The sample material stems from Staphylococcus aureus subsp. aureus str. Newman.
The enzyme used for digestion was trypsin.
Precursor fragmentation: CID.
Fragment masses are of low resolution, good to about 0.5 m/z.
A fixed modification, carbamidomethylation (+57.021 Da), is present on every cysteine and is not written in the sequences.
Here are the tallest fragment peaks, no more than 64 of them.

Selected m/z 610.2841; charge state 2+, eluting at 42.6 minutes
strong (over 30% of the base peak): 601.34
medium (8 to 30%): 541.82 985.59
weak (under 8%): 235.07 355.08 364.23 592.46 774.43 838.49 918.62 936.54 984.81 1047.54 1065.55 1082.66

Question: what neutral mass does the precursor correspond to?
It is 1218.554 Da, since (m/z − 1.00728) × 2 gives that value.

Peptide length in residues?
The peptide has 9 residues.

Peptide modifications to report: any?
Yes; a heavy SILAC label on K9.

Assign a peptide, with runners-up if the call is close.
HPFNNYYEK(+8.01)
Estimated confidence: 0.99

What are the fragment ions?
prec-H2O(2+) 601.34
y8(2+) 541.82
y7 985.59
y8 1082.66
b2 235.07
y6 838.49
b8-H2O 1047.54
b3-H2O 364.23
b7-H2O 918.62
b7 936.54

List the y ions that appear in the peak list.
y6, y7 and y8.

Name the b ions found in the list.
b2 and b7.

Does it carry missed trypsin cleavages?
It has none.

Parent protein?
Aspartate carbamoyltransferase catalytic subunit (pyrB, A6QGA1), residues 101 to 109.